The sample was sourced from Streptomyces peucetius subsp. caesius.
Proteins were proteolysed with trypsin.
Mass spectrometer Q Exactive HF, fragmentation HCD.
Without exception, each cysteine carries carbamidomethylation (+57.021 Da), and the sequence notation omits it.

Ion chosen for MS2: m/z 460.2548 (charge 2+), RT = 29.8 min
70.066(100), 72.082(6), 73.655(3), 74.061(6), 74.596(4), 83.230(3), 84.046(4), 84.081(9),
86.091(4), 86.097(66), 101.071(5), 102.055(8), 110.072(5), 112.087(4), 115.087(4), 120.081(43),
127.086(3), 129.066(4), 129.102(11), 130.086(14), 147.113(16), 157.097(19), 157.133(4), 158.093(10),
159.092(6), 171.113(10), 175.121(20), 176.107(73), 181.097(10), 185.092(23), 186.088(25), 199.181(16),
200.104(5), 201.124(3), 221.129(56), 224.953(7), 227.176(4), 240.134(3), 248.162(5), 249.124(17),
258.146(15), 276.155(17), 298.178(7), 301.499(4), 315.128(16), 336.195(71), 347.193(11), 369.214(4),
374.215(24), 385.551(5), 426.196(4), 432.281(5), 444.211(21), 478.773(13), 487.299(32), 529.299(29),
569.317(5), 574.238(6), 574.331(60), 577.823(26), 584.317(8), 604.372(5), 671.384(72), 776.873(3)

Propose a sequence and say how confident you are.
* FTPSLAQR	98%

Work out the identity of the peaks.
imm P	70.066
imm T	74.061
imm Q-NH3	84.046
imm L/I	86.097
imm Q	101.071
imm R-NH3	112.087
imm F	120.081
internal PS-CO	157.097
y1-NH3	158.093
y1	175.121
internal PS	185.092
internal AQ	200.104
internal SL	201.124
a2	221.129
b2	249.124
internal PSL	298.178
y6(2+)	336.195
internal PSLA	369.214
y3	374.215
y4	487.299
y5	574.331
y6	671.384

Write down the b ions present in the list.
b2.